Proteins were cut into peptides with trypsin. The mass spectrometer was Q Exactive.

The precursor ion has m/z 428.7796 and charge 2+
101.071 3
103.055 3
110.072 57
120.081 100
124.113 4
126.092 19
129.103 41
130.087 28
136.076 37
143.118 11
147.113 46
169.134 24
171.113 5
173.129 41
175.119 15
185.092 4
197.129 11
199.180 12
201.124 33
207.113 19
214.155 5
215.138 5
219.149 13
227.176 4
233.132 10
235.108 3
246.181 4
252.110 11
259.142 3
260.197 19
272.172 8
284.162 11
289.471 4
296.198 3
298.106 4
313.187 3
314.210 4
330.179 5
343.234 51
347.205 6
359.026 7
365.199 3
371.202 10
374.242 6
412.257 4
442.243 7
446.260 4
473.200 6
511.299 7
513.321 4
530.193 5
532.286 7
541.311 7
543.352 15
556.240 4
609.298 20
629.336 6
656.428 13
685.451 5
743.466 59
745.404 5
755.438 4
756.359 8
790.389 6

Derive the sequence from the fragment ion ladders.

From precursor m/z 428.7796 and charge 2+, the neutral mass comes to 855.545 Da.

We read the y series from the C-terminus, starting from water plus a proton (19.018):
y1 147.113: +128.095 = K
y2 246.181: +99.068 = V
y3 343.234: +97.053 = P
y5 543.352: +200.118 = a mass that would fit L/I + S, or T + V
y6 656.428: +113.076 = L/I
y7 743.466: +87.038 = S
Remaining mass between the last y ion and MH+: 113.09 = L/I

b series from the N-terminal end, starting value H+ (1.007):
b2 201.124: +200.117 = a mass that would fit L/I + S, or T + V
b3 314.210: +113.086 = L/I

The steps fix LSL[200.118]PVK, where a mass stands for residues that they leave open. Mass does not tell L from I, so L stands for either.

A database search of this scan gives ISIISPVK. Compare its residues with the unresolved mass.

200.118 Da is IS, whose residues add up to 200.116.
Peptide mass: 855.543 Da (calculated).

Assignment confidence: 99%
Annotation: y1-H2O (129.103) | y1-NH3 (130.087) | y1 (147.113) | a2 (173.129) | b2 (201.124) | y2 (246.181) | int. SPV (284.162) | b3-H2O (296.198) | b3 (314.210) | y3 (343.234) | y4-H2O (412.257) | y5 (543.352) | y6 (656.428) | y7 (743.466)